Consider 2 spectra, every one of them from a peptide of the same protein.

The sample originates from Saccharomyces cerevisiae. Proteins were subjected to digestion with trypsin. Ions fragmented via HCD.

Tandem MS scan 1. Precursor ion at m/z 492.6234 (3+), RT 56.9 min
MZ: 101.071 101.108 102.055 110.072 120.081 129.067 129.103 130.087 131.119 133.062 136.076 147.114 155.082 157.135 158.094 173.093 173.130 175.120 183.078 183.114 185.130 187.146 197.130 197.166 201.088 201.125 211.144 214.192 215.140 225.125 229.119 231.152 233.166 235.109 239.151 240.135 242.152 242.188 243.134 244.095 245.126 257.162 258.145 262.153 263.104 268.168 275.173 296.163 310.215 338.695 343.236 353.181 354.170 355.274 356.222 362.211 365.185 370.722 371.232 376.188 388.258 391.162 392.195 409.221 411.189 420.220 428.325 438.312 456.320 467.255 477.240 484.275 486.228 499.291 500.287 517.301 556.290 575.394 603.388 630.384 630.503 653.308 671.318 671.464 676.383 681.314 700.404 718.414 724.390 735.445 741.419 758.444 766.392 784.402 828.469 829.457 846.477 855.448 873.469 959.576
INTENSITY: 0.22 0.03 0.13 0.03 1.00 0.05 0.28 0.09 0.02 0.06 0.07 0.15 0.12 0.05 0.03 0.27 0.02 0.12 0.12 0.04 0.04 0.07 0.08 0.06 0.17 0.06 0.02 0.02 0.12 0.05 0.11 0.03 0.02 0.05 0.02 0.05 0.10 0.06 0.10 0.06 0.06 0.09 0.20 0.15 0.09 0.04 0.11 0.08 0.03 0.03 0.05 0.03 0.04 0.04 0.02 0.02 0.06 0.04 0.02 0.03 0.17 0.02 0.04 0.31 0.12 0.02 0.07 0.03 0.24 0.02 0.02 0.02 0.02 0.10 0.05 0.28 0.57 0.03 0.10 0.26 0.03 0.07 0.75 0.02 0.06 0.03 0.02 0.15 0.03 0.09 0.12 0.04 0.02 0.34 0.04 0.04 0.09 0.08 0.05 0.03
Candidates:
1. KLTLFDQLELQK: 99%
Assignments: [(101.07, "Q immonium"), (101.11, "a1"), (102.06, "E immonium"), (120.08, "F immonium"), (129.10, "y1-H2O"), (130.09, "y1-NH3"), (147.11, "y1"), (214.19, "a2"), (242.19, "b2"), (257.16, "y2-H2O"), (258.15, "y2-NH3"), (275.17, "y2"), (343.24, "b3"), (356.22, "int. LEL"), (362.21, "int. TLF"), (370.72, "y6-H2O^2+"), (371.23, "y3-NH3"), (376.19, "int. LFD"), (388.26, "y3"), (391.16, "int. FDQ"), (428.33, "a4"), (438.31, "b4-H2O"), (456.32, "b4"), (477.24, "int. TLFD"), (499.29, "y4-H2O"), (517.30, "y4"), (575.39, "a5"), (603.39, "b5"), (630.38, "y5"), (700.40, "b6-H2O"), (718.41, "b6"), (741.42, "y6-NH3"), (758.44, "y6"), (828.47, "b7-H2O"), (829.46, "b7-NH3"), (846.48, "b7"), (873.47, "y7")]

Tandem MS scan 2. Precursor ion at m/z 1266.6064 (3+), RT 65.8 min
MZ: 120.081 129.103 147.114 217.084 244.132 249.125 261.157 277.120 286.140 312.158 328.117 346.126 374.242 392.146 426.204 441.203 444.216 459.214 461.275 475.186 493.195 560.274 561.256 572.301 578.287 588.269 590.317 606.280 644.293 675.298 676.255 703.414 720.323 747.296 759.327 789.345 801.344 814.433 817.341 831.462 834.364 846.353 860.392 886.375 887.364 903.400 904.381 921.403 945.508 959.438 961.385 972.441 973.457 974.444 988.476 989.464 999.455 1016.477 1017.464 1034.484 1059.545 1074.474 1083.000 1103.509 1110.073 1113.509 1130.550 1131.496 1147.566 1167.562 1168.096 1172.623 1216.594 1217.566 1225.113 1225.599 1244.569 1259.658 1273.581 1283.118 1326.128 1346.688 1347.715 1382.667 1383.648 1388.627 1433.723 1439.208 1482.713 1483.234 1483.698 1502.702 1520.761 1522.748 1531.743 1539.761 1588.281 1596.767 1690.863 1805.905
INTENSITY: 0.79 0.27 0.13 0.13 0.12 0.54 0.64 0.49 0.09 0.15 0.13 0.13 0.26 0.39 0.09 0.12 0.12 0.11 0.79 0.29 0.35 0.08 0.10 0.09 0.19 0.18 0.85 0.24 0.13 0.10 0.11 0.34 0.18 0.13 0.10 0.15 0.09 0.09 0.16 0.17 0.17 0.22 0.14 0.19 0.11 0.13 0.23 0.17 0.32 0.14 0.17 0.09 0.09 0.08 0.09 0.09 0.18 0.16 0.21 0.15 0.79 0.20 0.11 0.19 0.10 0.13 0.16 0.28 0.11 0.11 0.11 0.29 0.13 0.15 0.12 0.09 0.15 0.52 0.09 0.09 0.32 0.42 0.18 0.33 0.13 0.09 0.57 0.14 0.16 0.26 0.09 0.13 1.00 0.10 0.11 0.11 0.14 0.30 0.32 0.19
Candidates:
1. FEDTLNNSLLSDDDKDAVDGISSSSLNNQIESLNK: 99%
Assignments: [(120.08, "F immonium"), (129.10, "y1-H2O"), (147.11, "y1"), (217.08, "int. DT"), (244.13, "y2-NH3"), (249.13, "a2"), (261.16, "y2"), (277.12, "b2"), (286.14, "int. DAV"), (328.12, "int. EDT-H2O"), (346.13, "int. EDT"), (374.24, "y3"), (392.15, "b3"), (459.21, "int. EDTL"), (461.28, "y4"), (475.19, "b4-H2O"), (493.20, "b4"), (572.30, "y5-H2O"), (578.29, "a5"), (588.27, "b5-H2O"), (590.32, "y5"), (606.28, "b5"), (720.32, "b6"), (814.43, "y7-NH3"), (817.34, "b7-NH3"), (831.46, "y7"), (834.36, "b7"), (903.40, "b8-H2O"), (904.38, "b8-NH3"), (921.40, "b8"), (945.51, "y8"), (1016.48, "b9-H2O"), (1017.46, "b9-NH3"), (1034.48, "b9"), (1059.55, "y9"), (1074.47, "b20-NH3^2+"), (1083.00, "b20^2+"), (1110.07, "y21^2+"), (1130.55, "b10-NH3"), (1147.57, "b10"), (1167.56, "y22^2+"), (1172.62, "y10"), (1216.59, "b11-H2O"), (1217.57, "b11-NH3"), (1225.11, "y23^2+"), (1259.66, "y11"), (1326.13, "y25^2+"), (1346.69, "y12"), (1382.67, "y26^2+"), (1433.72, "y13"), (1439.21, "y27^2+"), (1482.71, "y28^2+"), (1520.76, "y14"), (1539.76, "y29^2+"), (1596.77, "y30^2+"), (1690.86, "y16"), (1805.91, "y17")]

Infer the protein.
MICOS complex subunit MIC19 (MIC19, P43594).

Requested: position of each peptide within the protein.
FEDTLNNSLLSDDDKDAVDGISSSSLNNQIESLNK (71-105), KLTLFDQLELQK (106-117).

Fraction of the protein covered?
28%, that is 47 of 170 residues.